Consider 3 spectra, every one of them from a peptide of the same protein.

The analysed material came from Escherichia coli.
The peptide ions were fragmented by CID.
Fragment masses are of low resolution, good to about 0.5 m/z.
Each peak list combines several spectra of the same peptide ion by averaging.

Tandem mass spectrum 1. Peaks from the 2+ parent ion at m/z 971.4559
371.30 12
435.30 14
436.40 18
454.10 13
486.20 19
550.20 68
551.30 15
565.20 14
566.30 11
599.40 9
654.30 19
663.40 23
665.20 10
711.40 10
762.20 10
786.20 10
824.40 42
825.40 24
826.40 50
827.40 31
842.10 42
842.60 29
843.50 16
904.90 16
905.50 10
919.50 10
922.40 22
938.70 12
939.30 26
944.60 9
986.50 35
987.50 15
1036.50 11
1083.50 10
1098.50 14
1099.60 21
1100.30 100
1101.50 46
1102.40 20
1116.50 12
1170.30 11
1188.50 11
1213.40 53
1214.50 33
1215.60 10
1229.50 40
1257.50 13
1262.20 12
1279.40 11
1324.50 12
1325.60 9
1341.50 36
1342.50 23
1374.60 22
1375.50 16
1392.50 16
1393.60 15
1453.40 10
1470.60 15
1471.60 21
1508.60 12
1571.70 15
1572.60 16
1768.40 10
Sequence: EQLTEQLNC(+57.02)YLDLM(+15.99)R (confidence 99%)
Assignments:
371.30 12 b3
435.30 14 y3
436.40 18 n/a
454.10 13 b4-H2O
486.20 19 n/a
550.20 68 y4
551.30 15 y4 M+1
565.20 14 n/a
566.30 11 n/a
599.40 9 n/a
654.30 19 n/a
663.40 23 y5
665.20 10 n/a
711.40 10 b6-H2O
762.20 10 n/a
786.20 10 n/a
824.40 42 b7-H2O
825.40 24 b7-H2O M+1
826.40 50 y6
827.40 31 y6 M+1
842.10 42 n/a
842.60 29 n/a
843.50 16 n/a
904.90 16 n/a
905.50 10 n/a
919.50 10 n/a
922.40 22 n/a
938.70 12 n/a
939.30 26 b8-NH3
944.60 9 n/a
986.50 35 y7
987.50 15 y7 M+1
1036.50 11 n/a
1083.50 10 y8-NH3
1098.50 14 b9-H2O
1099.60 21 n/a
1100.30 100 y8
1101.50 46 y8 M+1
1102.40 20 n/a
1116.50 12 b9
1170.30 11 n/a
1188.50 11 n/a
1213.40 53 y9
1214.50 33 y9 M+1
1215.60 10 n/a
1229.50 40 n/a
1257.50 13 n/a
1262.20 12 n/a
1279.40 11 b10
1324.50 12 y10-NH3
1325.60 9 y10-NH3 M+1
1341.50 36 y10
1342.50 23 y10 M+1
1374.60 22 b11-H2O
1375.50 16 b11-H2O M+1
1392.50 16 b11
1393.60 15 b11 M+1
1453.40 10 n/a
1470.60 15 y11
1471.60 21 n/a
1508.60 12 n/a
1571.70 15 y12
1572.60 16 y12 M+1
1768.40 10 n/a

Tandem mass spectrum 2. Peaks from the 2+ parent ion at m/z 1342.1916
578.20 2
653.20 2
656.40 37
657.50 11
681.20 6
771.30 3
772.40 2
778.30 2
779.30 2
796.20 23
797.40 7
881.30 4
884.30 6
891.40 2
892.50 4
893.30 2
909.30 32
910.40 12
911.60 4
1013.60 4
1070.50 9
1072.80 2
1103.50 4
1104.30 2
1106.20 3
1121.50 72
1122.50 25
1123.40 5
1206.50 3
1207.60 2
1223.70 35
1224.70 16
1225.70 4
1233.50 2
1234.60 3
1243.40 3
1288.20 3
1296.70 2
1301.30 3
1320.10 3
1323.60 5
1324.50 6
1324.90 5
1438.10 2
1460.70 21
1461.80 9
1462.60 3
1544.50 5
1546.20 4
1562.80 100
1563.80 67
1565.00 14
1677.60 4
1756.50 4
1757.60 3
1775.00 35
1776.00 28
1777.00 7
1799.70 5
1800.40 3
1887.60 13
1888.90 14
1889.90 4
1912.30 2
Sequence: AQC(+57.02)LAHDLPDPLEPLEIDGTLLPR (confidence 99%)
Assignments:
578.20 2 n/a
653.20 2 a6
656.40 37 y6
657.50 11 y6 M+1
681.20 6 b6
771.30 3 y7
772.40 2 n/a
778.30 2 b7-H2O
779.30 2 b7-NH3
796.20 23 b7
797.40 7 n/a
881.30 4 a8
884.30 6 y8
891.40 2 b8-H2O
892.50 4 b8-NH3
893.30 2 n/a
909.30 32 b8
910.40 12 b8 M+1
911.60 4 n/a
1013.60 4 y9
1070.50 9 y19++
1072.80 2 n/a
1103.50 4 b10-H2O
1104.30 2 n/a
1106.20 3 y20++
1121.50 72 b10
1122.50 25 b10 M+1
1123.40 5 n/a
1206.50 3 n/a
1207.60 2 n/a
1223.70 35 y11
1224.70 16 y11 M+1
1225.70 4 n/a
1233.50 2 n/a
1234.60 3 n/a
1243.40 3 n/a
1288.20 3 n/a
1296.70 2 n/a
1301.30 3 n/a
1320.10 3 n/a
1323.60 5 n/a
1324.50 6 n/a
1324.90 5 n/a
1438.10 2 n/a
1460.70 21 b13
1461.80 9 b13 M+1
1462.60 3 n/a
1544.50 5 n/a
1546.20 4 n/a
1562.80 100 y14
1563.80 67 y14 M+1
1565.00 14 n/a
1677.60 4 n/a
1756.50 4 n/a
1757.60 3 n/a
1775.00 35 y16
1776.00 28 y16 M+1
1777.00 7 n/a
1799.70 5 b16
1800.40 3 n/a
1887.60 13 n/a
1888.90 14 n/a
1889.90 4 n/a
1912.30 2 n/a

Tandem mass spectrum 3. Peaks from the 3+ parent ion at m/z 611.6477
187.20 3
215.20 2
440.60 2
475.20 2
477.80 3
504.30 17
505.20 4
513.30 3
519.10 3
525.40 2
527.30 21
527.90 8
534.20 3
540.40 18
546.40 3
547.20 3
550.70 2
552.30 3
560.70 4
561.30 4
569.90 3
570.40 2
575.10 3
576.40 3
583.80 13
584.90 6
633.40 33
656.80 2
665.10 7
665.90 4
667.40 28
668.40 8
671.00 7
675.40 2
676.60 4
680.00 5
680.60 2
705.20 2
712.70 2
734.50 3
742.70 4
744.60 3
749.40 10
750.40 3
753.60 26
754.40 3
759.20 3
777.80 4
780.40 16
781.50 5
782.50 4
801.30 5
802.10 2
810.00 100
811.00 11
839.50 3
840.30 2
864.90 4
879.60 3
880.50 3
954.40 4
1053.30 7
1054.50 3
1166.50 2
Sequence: DVLM(+15.99)EHVNVLYPM(+15.99)LK (confidence 99%)
Assignments:
187.20 3 n/a
215.20 2 b2
440.60 2 n/a
475.20 2 b4
477.80 3 b8++
504.30 17 y4
505.20 4 y4 M+1
513.30 3 n/a
519.10 3 n/a
525.40 2 n/a
527.30 21 b9++
527.90 8 n/a
534.20 3 n/a
540.40 18 y13+++
546.40 3 n/a
547.20 3 n/a
550.70 2 n/a
552.30 3 n/a
560.70 4 n/a
561.30 4 n/a
569.90 3 n/a
570.40 2 n/a
575.10 3 n/a
576.40 3 n/a
583.80 13 b10++
584.90 6 n/a
633.40 33 n/a
656.80 2 n/a
665.10 7 n/a
665.90 4 n/a
667.40 28 y5
668.40 8 y5 M+1
671.00 7 n/a
675.40 2 n/a
676.60 4 n/a
680.00 5 y11++
680.60 2 n/a
705.20 2 n/a
712.70 2 n/a
734.50 3 n/a
742.70 4 n/a
744.60 3 n/a
749.40 10 n/a
750.40 3 n/a
753.60 26 y12++
754.40 3 n/a
759.20 3 n/a
777.80 4 n/a
780.40 16 y6
781.50 5 y6 M+1
782.50 4 n/a
801.30 5 n/a
802.10 2 n/a
810.00 100 y13++
811.00 11 n/a
839.50 3 n/a
840.30 2 n/a
864.90 4 n/a
879.60 3 y7
880.50 3 n/a
954.40 4 b8
1053.30 7 n/a
1054.50 3 n/a
1166.50 2 b10

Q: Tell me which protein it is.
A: Glycerol-3-phosphate acyltransferase (plsB, P0A7A7).

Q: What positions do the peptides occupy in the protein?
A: AQCLAHDLPDPLEPLEIDGTLLPR (58-81), EQLTEQLNCYLDLMR (543-557), DVLMEHVNVLYPMLK (636-650).

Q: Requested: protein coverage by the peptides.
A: Out of 807 residues, 54; that is 7%.